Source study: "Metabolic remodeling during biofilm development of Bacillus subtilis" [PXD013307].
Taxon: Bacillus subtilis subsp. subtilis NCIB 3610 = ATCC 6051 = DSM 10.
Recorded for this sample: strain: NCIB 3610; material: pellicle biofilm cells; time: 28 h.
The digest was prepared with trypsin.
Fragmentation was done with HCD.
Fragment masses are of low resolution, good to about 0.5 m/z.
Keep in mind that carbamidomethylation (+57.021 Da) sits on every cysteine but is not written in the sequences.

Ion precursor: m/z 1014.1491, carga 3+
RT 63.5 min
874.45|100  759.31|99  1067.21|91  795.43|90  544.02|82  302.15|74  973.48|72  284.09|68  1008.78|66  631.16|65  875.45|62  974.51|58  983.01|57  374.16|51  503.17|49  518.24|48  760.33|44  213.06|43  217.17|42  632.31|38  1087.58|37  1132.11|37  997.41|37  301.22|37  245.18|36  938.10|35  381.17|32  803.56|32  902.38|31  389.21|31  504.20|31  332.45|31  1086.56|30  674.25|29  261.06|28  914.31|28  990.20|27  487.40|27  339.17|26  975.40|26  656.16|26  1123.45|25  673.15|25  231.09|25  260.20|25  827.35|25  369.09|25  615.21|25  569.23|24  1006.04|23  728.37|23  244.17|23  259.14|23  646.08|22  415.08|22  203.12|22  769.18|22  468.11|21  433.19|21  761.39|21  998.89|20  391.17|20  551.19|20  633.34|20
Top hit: ETAMEAFEHQDYPFEELVDKLELTR
Posterior probability: 0.99
Modified residues: none
Theoretical neutral mass: 3039.4172 Da
Organism: Bacillus subtilis
Measured neutral mass: 3039.425 Da
What each peak is: a2 (203.12); b2-H2O (213.06); b2 (231.09); b3-H2O (284.09); b3 (302.15); y3 (389.21); b4-H2O (415.08); b4 (433.19); y8 2+ (487.40); y4 (518.24); b6-H2O (615.21); y6 (759.31); y6 13C (760.33); y13 2+ (795.43); y19 3+ (803.56); y20 3+ (827.35); y7 (874.45); y7 13C (875.45); y8 (973.48); y9 (1086.56)